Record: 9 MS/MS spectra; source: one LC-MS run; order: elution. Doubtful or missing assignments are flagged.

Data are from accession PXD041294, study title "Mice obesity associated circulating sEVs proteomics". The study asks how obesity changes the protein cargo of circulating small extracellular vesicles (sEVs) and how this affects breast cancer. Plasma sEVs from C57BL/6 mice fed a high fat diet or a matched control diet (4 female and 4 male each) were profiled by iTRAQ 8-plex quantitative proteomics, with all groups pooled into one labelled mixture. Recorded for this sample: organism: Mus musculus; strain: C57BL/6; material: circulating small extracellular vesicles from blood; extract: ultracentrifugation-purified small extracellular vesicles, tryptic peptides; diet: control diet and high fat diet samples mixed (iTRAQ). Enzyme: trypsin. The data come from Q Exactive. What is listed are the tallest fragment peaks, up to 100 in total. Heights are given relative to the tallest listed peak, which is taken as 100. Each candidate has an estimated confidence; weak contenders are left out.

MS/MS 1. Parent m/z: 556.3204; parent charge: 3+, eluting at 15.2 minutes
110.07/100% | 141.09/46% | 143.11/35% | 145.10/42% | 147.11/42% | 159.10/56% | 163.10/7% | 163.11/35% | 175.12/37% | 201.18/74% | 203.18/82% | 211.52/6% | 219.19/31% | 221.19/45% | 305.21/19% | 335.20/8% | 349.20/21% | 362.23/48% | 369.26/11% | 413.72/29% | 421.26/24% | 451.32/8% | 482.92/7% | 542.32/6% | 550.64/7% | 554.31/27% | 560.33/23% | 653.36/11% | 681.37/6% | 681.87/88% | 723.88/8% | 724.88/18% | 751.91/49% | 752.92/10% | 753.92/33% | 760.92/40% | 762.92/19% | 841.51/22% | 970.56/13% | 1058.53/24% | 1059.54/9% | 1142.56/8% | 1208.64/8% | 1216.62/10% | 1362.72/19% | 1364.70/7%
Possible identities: {"[iTRAQ8plex]-GPTHEFSK[iTRAQ8plex]R": "99%"}
Modified residues: an iTRAQ 8-plex tag on the N-terminus and an iTRAQ 8-plex tag on K8
Bonds covered: 5 of 8
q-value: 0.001
Order not fixed by the main ion series: P2-T3, F6-K8
Fragment matches: y1 175.12; y4 841.51; y4^2 421.26; y5 970.56; y6^2 554.31; y8^2 653.36; b1 362.23; b3 560.33; b4^2 349.20; b5^2 413.72; b3-18 542.32; parent-17^3 550.64; Imm-H 110.07; tag ion 305.21

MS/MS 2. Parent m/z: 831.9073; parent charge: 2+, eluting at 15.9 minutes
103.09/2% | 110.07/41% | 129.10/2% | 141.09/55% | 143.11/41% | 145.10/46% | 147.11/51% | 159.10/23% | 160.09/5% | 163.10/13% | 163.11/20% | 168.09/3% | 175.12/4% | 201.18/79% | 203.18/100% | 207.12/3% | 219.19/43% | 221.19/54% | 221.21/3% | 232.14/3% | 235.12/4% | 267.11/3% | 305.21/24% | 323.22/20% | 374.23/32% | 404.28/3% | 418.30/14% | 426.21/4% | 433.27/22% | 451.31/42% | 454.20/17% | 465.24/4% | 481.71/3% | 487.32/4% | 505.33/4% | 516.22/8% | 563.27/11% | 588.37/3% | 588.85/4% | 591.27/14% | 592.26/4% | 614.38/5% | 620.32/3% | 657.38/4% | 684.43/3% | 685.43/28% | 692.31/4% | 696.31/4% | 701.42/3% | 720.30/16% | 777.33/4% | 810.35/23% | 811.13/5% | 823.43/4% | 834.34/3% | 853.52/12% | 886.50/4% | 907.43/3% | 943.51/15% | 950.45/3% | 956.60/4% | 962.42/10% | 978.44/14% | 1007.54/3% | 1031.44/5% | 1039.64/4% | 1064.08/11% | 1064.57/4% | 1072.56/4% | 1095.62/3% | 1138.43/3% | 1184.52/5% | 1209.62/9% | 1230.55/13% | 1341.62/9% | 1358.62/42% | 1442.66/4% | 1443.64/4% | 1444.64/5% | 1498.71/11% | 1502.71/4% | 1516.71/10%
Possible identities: {"[+304.2054]-C[+45.9877]HEGGQSYK[+304.2054]": "90%"}
Fragment matches: y1 451.31; y2 614.38; y3 701.42; y5 886.50; y6 943.51; y7 1072.56; y8 1209.62; b1 454.20; b2 591.27; b3 720.30; b4 777.33; b5 834.34; b6 962.42; b6^2 481.71; b7-18 1031.44; b7-18^2 516.22; a1 426.21; a2 563.27; a3 692.31; Imm-H 110.07

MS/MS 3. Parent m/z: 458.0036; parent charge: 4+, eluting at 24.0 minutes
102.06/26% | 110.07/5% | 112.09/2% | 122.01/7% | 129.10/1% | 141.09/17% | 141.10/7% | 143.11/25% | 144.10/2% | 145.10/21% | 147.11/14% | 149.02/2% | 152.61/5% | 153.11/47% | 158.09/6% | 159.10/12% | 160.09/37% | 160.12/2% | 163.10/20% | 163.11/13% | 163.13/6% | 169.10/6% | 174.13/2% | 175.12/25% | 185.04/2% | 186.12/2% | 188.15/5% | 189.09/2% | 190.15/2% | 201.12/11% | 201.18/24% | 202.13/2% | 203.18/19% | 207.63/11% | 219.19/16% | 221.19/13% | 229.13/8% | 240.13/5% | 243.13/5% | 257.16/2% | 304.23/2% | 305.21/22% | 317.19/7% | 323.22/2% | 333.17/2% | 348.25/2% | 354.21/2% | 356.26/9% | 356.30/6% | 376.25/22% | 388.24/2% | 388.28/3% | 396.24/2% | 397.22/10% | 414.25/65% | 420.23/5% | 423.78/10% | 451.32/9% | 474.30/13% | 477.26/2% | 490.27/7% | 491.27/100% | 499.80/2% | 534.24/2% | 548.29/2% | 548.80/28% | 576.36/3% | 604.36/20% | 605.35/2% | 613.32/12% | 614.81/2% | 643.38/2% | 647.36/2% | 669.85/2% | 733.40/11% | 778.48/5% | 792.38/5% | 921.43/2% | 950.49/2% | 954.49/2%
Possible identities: {"[+304.2054]-ADLEC[+45.9877]TK[+304.2054]PAAR": "90%"}
Fragment matches: y1 175.12; y3 317.19; y4 414.25; y4^2 207.63; y5^2 423.78; y6^2 474.30; y7^2 548.80; y8^2 613.32; y9^2 669.85; b1 376.25; b2 491.27; b3 604.36; b4 733.40; y1-17 158.09; y2-17 229.13; y4-17 397.22; a1 348.25; a3 576.36; internal PA-28 141.10; internal PA 169.10; internal PAA 240.13; internal LE 243.13; Imm-E 102.06; Imm-R-17 112.09; tag ion 305.21

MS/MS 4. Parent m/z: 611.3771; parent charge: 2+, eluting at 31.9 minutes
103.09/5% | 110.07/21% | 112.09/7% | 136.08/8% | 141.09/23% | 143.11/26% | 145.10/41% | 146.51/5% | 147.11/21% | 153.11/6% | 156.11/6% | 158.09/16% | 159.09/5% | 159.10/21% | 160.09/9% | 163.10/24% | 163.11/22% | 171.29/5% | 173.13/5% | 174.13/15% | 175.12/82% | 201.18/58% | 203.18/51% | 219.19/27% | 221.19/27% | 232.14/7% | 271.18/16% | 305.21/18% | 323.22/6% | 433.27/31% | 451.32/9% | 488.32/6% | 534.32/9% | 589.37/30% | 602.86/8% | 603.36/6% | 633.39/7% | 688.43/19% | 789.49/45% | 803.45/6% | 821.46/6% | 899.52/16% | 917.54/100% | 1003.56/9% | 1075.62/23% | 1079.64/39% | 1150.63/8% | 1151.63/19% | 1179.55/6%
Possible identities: {"[iTRAQ8plex]-QTVTSLLR": "99%"}
Modified residues: an iTRAQ 8-plex tag on the N-terminus
Bonds covered: 6 of 7
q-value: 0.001
Order not fixed by the main ion series: none
Fragment matches: y1 175.12; y4 488.32; y5 589.37; y6 688.43; y7 789.49; b1 433.27; b2 534.32; b3 633.39; b5 821.46; y1-17 158.09; y2-17 271.18; b5-18 803.45; b6-17 917.54; parent-17^2 602.86; Imm-R-17 112.09; tag ion 305.21

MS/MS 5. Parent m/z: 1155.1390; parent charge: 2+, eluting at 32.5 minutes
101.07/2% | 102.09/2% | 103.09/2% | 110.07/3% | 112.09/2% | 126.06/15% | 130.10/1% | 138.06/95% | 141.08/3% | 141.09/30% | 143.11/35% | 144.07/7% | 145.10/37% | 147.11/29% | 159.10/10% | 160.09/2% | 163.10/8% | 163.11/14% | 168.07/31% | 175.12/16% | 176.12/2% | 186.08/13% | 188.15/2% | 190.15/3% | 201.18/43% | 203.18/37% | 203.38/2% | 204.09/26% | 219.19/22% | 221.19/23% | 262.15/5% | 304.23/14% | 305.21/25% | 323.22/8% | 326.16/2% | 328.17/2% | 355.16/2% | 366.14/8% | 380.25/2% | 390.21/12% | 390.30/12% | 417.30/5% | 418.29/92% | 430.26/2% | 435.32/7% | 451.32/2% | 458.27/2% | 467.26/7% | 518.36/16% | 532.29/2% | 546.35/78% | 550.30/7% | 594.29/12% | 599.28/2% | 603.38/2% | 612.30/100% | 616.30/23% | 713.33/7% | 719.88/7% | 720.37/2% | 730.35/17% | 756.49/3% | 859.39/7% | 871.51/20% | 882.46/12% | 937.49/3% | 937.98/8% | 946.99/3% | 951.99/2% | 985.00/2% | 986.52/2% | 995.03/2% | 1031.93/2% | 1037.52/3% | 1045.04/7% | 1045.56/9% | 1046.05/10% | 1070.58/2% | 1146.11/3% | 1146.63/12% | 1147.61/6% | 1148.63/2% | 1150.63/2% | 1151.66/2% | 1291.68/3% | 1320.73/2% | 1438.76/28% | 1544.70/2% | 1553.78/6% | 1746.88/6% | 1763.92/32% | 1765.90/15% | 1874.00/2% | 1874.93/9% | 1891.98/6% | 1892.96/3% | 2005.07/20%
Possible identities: {"[iTRAQ8plex]-LQPLDFK[iTRAQ8plex]ENPEQSR": "99%"}
Modified residues: an iTRAQ 8-plex tag on the N-terminus and an iTRAQ 8-plex tag on K7
Bonds covered: 11 of 13
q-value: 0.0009
Order not fixed by the main ion series: P3-L4, P10-E11
Fragment matches: y1 175.12; y2 262.15; y3 390.21; y5 616.30; y6 730.35; y7 859.39; y8 1291.68; y9 1438.76; y9^2 719.88; y10 1553.78; y12 1763.92; y12^2 882.46; y13 1891.98; b1 418.29; b2 546.35; b4 756.49; b5 871.51; y5-17 599.28; y6-17 713.33; y12-17 1746.88; y13-18 1874.00; y13-17 1874.93; y13-18^2 937.49; y13-17^2 937.98; a1 390.30; a2 518.36; parent-18^2 1146.11; parent-17^2 1146.63; internal PEQ 355.16; Imm-Q 101.07; Imm-R-17 112.09

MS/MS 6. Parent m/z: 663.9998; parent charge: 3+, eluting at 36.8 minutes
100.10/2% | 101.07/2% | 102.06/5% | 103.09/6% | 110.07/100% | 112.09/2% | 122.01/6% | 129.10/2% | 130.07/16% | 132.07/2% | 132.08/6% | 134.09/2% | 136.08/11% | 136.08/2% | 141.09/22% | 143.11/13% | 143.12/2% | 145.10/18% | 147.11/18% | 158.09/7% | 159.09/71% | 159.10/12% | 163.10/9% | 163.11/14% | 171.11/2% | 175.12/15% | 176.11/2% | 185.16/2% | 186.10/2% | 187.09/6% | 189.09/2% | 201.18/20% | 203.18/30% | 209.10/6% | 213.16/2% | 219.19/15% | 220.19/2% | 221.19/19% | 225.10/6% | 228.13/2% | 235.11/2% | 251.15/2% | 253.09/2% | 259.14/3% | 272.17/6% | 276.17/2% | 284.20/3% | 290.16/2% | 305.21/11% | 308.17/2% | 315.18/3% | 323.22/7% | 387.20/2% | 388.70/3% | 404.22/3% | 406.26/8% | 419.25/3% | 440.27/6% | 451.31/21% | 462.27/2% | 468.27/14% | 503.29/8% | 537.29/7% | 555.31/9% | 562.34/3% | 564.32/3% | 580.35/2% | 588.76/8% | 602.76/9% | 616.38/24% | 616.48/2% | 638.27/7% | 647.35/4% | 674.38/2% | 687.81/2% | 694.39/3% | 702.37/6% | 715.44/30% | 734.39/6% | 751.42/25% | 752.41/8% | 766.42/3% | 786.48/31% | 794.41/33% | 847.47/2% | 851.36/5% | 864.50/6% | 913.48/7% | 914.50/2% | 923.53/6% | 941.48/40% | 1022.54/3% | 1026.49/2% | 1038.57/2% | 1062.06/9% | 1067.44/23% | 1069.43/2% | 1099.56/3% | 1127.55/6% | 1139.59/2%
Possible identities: {"[+304.2054]-YSFC[+45.9877]TDHAVLVQTR": "90%"}
Fragment matches: y1 175.12; y2 276.17; y3 404.22; y4 503.29; y5 616.38; y6 715.44; y7 786.48; y8 923.53; y8^2 462.27; y9 1038.57; b1 468.27; b2 555.31; b3 702.37; b4 851.36; b6 1067.44; b7^2 602.76; b8^2 638.27; b9^2 687.81; y1-17 158.09; y2-17 259.14; y3-17 387.20; b2-18 537.29; a1 440.27; a3 674.38; internal AVL 284.20; internal HAV 308.17; Imm-Q 101.07; Imm-H 110.07; Imm-R-17 112.09; Imm-Y 136.08

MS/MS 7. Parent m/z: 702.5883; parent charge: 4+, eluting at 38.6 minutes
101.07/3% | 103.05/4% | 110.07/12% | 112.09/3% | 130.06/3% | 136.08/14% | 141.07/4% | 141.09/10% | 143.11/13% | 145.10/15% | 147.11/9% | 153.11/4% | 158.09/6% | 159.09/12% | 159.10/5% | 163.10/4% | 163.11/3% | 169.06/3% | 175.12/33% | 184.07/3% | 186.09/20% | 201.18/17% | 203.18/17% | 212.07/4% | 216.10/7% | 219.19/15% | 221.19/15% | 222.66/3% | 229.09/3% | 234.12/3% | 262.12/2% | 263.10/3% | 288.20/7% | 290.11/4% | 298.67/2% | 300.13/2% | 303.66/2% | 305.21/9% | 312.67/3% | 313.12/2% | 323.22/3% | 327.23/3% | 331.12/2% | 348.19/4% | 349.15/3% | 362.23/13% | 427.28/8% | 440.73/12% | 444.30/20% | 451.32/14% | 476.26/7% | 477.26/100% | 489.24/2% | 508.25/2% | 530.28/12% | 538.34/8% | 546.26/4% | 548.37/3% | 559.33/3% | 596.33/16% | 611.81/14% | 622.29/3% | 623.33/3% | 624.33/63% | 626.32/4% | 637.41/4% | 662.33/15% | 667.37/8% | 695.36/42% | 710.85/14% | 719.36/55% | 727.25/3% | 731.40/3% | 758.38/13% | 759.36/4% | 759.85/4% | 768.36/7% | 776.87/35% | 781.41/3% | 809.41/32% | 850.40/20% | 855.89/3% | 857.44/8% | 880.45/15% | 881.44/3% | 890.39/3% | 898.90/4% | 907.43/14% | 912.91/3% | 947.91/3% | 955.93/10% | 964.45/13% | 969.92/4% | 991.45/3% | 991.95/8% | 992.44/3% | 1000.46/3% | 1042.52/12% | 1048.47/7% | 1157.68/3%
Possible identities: {"[iTRAQ8plex]-GDFANANNFDNTYGQVSEDLRR": "99%"}
Modified residues: an iTRAQ 8-plex tag on the N-terminus
Bonds covered: 16 of 21
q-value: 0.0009
Order not fixed by the main ion series: G14-E18, L20-R21
Fragment matches: y1 175.12; y3 444.30; y3^2 222.66; y4 559.33; y9^2 530.28; y10^2 611.81; y11^2 662.33; y12^2 719.36; y13^2 776.87; y14^2 850.40; y15^2 907.43; y16^2 964.45; b1 362.23; b2 477.26; b3 624.33; b4 695.36; b5 809.41; b6 880.45; y1-17 158.09; y3-17 427.28; y6-17 758.38; y7-17 857.44; y9-17 1042.52; y12-17^2 710.85; y13-17^2 768.36; y15-17^2 898.90; y16-17^2 955.93; y17-17^2 991.45; y18-17^2 1048.47; a3 596.33; a4 667.37; a5 781.41; internal AN 186.09; internal NT 216.10; internal NN 229.09; internal NF-28 234.12; internal NF 262.12; internal DF 263.10; internal NAN 300.13; internal DNT 331.12; internal YGQ 349.15; Imm-Q 101.07; Imm-R-17 112.09; Imm-Y 136.08

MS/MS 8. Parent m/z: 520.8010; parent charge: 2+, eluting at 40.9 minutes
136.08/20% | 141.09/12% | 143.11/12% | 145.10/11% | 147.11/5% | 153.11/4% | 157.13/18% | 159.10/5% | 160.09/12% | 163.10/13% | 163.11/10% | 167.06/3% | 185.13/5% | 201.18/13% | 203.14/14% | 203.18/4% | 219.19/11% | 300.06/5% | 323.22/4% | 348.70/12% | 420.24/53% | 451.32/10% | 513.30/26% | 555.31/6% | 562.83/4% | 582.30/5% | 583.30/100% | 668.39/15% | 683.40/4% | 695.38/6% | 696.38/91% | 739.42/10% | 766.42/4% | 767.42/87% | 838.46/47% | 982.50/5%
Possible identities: {"[iTRAQ8plex]-DYLAAIA": "50%", "[iTRAQ8plex]-DYLAALA": "50%"}
The sequence fits with Ile and with Leu.
Fragment matches, taking the likeliest candidate: y2 203.14; b1 420.24; b2 583.30; b3 696.38; b4 767.42; b5 838.46; y2-18 185.13; a2 555.31; a3 668.39; a4 739.42; Imm-Y 136.08

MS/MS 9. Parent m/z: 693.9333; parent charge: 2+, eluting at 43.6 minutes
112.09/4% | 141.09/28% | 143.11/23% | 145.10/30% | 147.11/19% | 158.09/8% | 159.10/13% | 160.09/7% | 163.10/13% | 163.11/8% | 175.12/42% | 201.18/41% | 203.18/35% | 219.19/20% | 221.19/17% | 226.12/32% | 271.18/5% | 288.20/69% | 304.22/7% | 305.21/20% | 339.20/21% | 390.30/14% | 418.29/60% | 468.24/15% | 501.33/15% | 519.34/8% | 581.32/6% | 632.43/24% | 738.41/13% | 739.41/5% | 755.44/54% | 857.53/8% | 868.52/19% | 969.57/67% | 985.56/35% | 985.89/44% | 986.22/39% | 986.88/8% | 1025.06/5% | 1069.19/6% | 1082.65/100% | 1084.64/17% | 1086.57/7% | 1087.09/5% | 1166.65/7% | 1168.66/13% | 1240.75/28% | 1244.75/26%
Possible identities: {"[iTRAQ8plex]-LTLPQLEIR": "99%"}
Modified residues: an iTRAQ 8-plex tag on the N-terminus
Bonds covered: 6 of 8
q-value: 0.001
Order not fixed by the main ion series: P4-Q5, L6-E7
Fragment matches: y1 175.12; y2 288.20; y6 755.44; y7 868.52; y8 969.57; b1 418.29; b2 519.34; b3 632.43; b5 857.53; y1-17 158.09; y2-17 271.18; y6-17 738.41; b2-18 501.33; b7-17 1082.65; a1 390.30; internal PQ 226.12; internal LPQ 339.20; internal PQLE 468.24; Imm-R-17 112.09; tag ion 305.21